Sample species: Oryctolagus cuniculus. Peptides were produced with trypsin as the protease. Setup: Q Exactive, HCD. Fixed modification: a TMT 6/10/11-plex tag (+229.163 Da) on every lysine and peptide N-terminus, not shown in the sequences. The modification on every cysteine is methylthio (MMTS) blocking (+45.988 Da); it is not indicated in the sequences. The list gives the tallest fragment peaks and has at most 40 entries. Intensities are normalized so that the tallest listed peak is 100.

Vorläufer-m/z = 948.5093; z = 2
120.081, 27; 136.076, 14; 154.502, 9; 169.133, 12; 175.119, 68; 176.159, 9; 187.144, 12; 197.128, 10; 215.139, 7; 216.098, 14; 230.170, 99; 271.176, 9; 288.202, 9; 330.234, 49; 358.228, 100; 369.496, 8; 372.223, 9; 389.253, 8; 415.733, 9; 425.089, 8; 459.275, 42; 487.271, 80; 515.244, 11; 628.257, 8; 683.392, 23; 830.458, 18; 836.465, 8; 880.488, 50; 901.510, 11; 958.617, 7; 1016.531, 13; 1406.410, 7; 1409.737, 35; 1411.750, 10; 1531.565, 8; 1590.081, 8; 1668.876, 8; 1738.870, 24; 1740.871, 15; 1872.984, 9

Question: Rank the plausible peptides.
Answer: {"QEPVFADTNLYTLR": "99%"}

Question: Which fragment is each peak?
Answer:
120.08 → Imm-F
136.08 → Imm-Y
169.13 → internal-PV-CO
175.12 → y1
187.14 → internal-TL-CO
197.13 → internal-PV
215.14 → internal-TL
216.10 → internal-TN
230.17 → tag ion
271.18 → y2-NH3
288.20 → y2
330.23 → a1
358.23 → b1
372.22 → y3-NH3
389.25 → y3
459.28 → a2
487.27 → b2
683.39 → b4
830.46 → b5
880.49 → y7
1016.53 → b7
1409.74 → y12

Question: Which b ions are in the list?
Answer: b1, b2, b4, b5 and b7.

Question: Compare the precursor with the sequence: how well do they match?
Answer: With a calculated m/z of 948.5069, the error comes to +2.6 ppm.

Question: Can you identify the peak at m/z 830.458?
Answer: Identity of m/z 830.458: b5 - the first 5 residues (QEPVF), charge 1+.